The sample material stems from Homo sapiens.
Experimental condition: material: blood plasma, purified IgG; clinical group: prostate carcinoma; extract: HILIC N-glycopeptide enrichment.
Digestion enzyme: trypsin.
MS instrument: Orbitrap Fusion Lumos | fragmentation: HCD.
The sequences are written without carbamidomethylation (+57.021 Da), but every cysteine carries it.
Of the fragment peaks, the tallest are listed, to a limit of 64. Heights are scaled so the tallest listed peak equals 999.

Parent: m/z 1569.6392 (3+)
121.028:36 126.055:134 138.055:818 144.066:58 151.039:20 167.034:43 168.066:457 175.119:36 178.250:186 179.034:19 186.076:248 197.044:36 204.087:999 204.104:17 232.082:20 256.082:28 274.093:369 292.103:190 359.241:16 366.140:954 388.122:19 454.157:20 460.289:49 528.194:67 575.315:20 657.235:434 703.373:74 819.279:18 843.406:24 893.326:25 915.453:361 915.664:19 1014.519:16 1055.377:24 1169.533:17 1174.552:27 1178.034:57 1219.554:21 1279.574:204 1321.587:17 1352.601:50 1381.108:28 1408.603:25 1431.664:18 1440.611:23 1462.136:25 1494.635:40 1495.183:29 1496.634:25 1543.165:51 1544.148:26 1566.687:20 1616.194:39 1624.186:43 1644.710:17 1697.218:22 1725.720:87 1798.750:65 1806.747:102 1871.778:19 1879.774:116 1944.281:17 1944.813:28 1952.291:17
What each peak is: 175.119 [y1] | 359.241 [y3] | 460.289 [y4] | 575.315 [y5] | 703.373 [y6] | 915.453 [y8] | 1014.519 [y9] | 1174.552 [y10] | 1321.587 [y11] | 1566.687 [y14] | 843.406 [b8-NH3] | 138.055 [HexNAc fragment oxonium] | 144.066 [HexNAc fragment oxonium] | 168.066 [HexNAc-2H2O oxonium] | 186.076 [HexNAc-H2O oxonium] | 204.087 [HexNAc oxonium] | 274.093 [NeuAc-H2O oxonium] | 292.103 [NeuAc oxonium] | 366.140 [HexHexNAc oxonium] | 528.194 [Hex2HexNAc oxonium] | 657.235 [HexHexNAcNeuAc oxonium] | 1178.034 [Y0++] | 1279.574 [Y1++] | 1352.601 [Y1+Fuc++] | 1381.108 [Y2++] | 1462.136 [Y3++] | 1543.165 [Y4++] | 1624.186 [Y5++]
Match: GLTFQQN(+2350.83)ASSM(+15.99)CVPDQDTAIR selected as M+1
Probability: 90%
Could also be: none found
Modified residues: an N-glycan of composition HexNAc4Hex5Fuc1NeuAc2 on N7 and oxidation on M11 | Formula: C186H301N35O101S2 | Theoretical neutral mass: 4704.8935 Da | Matched intensity: 80% | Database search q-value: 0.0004